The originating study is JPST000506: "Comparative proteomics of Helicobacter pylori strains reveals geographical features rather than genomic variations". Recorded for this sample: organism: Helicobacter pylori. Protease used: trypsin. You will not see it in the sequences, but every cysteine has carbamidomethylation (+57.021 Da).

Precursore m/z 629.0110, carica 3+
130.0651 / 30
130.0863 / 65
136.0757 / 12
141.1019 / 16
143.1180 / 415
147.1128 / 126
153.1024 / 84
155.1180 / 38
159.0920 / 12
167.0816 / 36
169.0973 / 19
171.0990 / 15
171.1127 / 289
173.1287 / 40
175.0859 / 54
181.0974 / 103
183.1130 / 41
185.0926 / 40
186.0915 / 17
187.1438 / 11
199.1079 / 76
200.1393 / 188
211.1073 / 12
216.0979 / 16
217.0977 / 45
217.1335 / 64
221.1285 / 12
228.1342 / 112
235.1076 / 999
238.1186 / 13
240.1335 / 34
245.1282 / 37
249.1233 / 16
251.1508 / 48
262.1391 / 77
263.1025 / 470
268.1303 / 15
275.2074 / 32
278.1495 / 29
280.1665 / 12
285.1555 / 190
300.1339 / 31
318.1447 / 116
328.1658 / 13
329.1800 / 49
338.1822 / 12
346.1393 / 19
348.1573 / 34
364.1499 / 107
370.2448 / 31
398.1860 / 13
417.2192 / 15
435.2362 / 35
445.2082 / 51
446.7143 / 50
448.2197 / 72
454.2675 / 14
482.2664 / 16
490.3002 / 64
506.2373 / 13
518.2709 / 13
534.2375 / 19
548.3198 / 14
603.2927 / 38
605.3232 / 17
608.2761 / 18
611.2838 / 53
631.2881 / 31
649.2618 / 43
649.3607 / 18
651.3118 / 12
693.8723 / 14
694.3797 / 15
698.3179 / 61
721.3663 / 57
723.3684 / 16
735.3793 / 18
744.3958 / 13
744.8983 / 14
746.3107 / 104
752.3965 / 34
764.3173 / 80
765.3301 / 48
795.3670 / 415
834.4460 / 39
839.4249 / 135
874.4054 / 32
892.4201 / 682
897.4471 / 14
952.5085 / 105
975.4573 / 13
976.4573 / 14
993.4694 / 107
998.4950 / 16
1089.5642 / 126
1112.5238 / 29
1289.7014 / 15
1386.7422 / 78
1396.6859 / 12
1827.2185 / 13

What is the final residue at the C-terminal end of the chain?
Lysine, symbol K.

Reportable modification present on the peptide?
No modification to report.

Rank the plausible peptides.
- GLNITPSIHLSFDSQKK: 0.99

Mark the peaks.
143.1180	a2+
171.1127	b2+
285.1555	b3+
839.4249	y7+
147.1128	y1+
1089.5642	y9+
952.5085	y8+
153.1024	b2-H2O+
1386.7422	y12+
130.0863	y1-NH3+
490.3002	y4+
329.1800	NIT internal
435.2362	PSIH internal
752.3965	y6+
275.2074	y2+
605.3232	y5+
268.1303	b3-NH3+
694.3797	y12++ iso1
548.3198	PSIHL internal
744.8983	y13++ iso1
693.8723	y12++
744.3958	y13++
338.1822	SIH internal

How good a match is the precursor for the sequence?
m/z calculated: 629.0108. Resulting error: +0.3 ppm.

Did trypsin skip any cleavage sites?
The peptide has 1, after K16.

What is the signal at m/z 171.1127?
m/z 171.1127 is identified as b2+, representing the first 2 residues (GL), charge 1+.

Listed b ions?
b2 and b3.